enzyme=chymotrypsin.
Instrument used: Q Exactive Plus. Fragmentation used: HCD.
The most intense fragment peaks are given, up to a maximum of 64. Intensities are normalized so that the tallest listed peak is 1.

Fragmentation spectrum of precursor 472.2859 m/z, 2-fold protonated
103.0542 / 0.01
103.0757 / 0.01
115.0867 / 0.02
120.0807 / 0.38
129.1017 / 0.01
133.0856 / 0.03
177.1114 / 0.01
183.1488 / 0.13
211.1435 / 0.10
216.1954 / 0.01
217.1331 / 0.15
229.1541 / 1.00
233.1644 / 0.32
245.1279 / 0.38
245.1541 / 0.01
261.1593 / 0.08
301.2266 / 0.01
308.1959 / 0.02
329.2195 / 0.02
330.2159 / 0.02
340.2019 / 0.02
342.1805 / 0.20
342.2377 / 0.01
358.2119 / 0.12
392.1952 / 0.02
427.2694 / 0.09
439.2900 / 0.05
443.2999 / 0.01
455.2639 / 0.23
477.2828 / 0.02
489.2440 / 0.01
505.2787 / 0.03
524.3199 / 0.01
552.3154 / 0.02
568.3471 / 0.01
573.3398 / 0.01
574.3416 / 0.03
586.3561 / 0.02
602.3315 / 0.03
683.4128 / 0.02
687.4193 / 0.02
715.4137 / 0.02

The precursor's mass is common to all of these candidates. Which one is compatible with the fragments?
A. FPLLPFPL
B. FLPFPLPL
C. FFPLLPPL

Option: B; peptide: FLPFPLPL.

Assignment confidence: 99%
Peak annotations: 120.0807 Imm-F | 211.1435 y2-H2O | 217.1331 int PF-CO | 229.1541 y2 | 233.1644 a2 | 245.1279 int PF | 261.1593 b2 | 308.1959 int PLP | 330.2159 a3 | 340.2019 b3-H2O | 342.1805 int PFP | 342.2377 y3 | 358.2119 b3 | 439.2900 y4 | 455.2639 int LPFP | 477.2828 a4 | 505.2787 b4 | 552.3154 int PFPLP | 586.3561 y5 | 602.3315 b5 | 683.4128 y6 | 687.4193 a6 | 715.4137 b6